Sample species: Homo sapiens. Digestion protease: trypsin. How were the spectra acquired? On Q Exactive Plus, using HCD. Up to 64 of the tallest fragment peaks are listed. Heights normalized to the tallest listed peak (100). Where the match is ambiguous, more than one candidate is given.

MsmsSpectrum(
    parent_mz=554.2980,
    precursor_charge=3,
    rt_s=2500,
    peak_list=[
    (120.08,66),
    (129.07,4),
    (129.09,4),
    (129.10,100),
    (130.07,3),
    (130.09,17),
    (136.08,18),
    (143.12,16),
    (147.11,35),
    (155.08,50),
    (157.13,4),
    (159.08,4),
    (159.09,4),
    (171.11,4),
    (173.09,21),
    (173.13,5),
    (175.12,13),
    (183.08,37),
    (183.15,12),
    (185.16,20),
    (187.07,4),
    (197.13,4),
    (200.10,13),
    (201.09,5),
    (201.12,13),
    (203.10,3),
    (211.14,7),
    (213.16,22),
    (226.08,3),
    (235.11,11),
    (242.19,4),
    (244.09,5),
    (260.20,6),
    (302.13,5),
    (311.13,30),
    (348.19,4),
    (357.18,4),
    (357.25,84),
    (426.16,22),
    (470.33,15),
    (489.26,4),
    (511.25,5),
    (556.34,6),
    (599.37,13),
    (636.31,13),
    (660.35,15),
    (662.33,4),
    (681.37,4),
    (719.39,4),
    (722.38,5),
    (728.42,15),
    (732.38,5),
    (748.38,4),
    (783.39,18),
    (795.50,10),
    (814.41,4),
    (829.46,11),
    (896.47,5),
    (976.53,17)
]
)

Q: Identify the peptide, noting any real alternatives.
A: EAQDIKFTEEIPLK
How sure: 0.99

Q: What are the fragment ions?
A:
| m/z | ion |
|---|---|
| 120.08 | imm. F |
| 129.10 | y1-H2O |
| 130.09 | y1-NH3 |
| 147.11 | y1 |
| 173.09 | a2 |
| 183.08 | b2-H2O |
| 183.15 | internal IP-CO |
| 200.10 | internal AQ |
| 201.09 | b2 |
| 211.14 | internal IP |
| 242.19 | y2-H2O |
| 244.09 | internal QD |
| 260.20 | y2 |
| 311.13 | b3-H2O |
| 357.18 | internal QDI |
| 357.25 | y3 |
| 426.16 | b4-H2O |
| 470.33 | y4 |
| 599.37 | y5 |
| 722.38 | y12-NH3++ |
| 728.42 | y6 |
| 814.41 | b7-H2O |
| 829.46 | y7 |
| 976.53 | y8 |

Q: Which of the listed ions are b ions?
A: b2.